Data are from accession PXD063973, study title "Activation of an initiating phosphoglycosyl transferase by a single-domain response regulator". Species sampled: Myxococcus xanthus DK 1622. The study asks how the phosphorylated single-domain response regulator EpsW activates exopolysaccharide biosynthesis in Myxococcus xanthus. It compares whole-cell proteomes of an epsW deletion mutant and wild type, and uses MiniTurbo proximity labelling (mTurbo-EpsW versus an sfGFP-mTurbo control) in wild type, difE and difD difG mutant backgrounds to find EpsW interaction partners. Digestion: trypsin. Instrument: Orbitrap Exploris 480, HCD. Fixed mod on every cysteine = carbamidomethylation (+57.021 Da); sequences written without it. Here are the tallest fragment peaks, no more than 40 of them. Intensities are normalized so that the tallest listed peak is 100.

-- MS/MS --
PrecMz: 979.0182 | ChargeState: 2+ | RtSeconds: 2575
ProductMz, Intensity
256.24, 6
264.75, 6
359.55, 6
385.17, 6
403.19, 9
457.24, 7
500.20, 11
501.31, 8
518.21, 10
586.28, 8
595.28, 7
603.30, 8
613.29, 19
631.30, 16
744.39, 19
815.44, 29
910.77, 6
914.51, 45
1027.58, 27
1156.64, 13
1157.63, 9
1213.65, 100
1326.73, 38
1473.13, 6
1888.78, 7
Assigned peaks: b12 (1213.65); y9 (914.51); y13 (1326.73); y8 (815.44); y10 (1027.58); b7 (744.39); b6-H2O (613.29); b6 (631.30); y11 (1156.64); b5-H2O (500.20); b5 (518.21); b4 (403.19); y5 (501.31); a6 (603.30); b4-H2O (385.17)
Peptide call: SSIDDLLGEIVAQDAALAR
Conf.: confident
Other candidates: n/a
Modifications: none
Elemental formula: C83H141N23O31
Mass error: +2.8 ppm
Share of listed intensity explained: 84%
Bonds covered: 10 of 18
Protein: Nicotinamidase (MXAN_7189, Q1CWC1)
Residues: 277-295
Organism: Myxococcus xanthus
Precursor neutral mass: 1956.022 Da
Order taken from the database: S1-D4, Q13-D14, A15-R19